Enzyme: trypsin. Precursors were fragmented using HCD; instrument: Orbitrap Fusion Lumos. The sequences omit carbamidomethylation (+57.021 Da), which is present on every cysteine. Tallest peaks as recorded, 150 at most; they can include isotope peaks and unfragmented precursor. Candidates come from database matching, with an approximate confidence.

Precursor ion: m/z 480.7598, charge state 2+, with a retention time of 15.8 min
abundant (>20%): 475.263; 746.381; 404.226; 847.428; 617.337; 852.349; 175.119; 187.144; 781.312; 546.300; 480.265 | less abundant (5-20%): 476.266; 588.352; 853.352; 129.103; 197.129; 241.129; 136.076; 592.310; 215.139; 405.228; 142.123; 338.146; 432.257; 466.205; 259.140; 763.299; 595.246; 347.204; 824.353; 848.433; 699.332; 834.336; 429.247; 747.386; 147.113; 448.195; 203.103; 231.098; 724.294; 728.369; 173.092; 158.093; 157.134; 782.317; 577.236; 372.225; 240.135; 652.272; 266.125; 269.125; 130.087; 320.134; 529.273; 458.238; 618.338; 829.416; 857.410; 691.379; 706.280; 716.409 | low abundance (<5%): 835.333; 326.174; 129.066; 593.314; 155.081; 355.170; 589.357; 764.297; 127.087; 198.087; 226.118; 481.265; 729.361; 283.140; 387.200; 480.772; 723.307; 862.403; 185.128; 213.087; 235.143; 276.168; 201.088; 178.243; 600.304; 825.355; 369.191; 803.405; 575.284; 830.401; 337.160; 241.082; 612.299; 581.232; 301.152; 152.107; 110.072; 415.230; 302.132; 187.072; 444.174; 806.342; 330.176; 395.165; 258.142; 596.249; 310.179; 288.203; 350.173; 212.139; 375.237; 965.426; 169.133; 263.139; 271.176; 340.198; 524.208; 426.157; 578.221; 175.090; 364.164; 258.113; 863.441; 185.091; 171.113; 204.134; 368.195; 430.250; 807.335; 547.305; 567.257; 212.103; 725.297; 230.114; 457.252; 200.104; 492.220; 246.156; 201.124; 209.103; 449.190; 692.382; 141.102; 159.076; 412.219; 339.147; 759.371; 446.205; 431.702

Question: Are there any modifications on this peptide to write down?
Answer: No.

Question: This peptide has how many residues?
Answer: 9 residues long.

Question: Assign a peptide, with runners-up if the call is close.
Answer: ITEANGSIR - confident, 99%

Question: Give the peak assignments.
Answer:
746.381: y7
847.428: y8
617.337: y6
175.119: y1
187.144: a2
546.300: y5
197.129: b2-18
215.139: b2
432.257: y4
848.433: y8 iso1
747.386: y7 iso1
728.369: y7-18
158.093: y1-17
529.273: y5-17
618.338: y6 iso1
829.416: y8-18
326.174: b3-18
729.361: y7-17
830.401: y8-17
415.230: y4-17
302.132: internal TEA
288.203: y2
375.237: y3
271.176: y2-17
547.305: y5 iso1
Another precursor seems to contribute: EAHQEEGAIAGATR (3+, m/z 480.57): b2 201.088, y2 276.168, b3 338.146, y3 347.204, y4 404.226, b4 466.205, y5 475.263, b5 595.246, y8 716.409, b6 724.294, b7 781.312, b8 852.349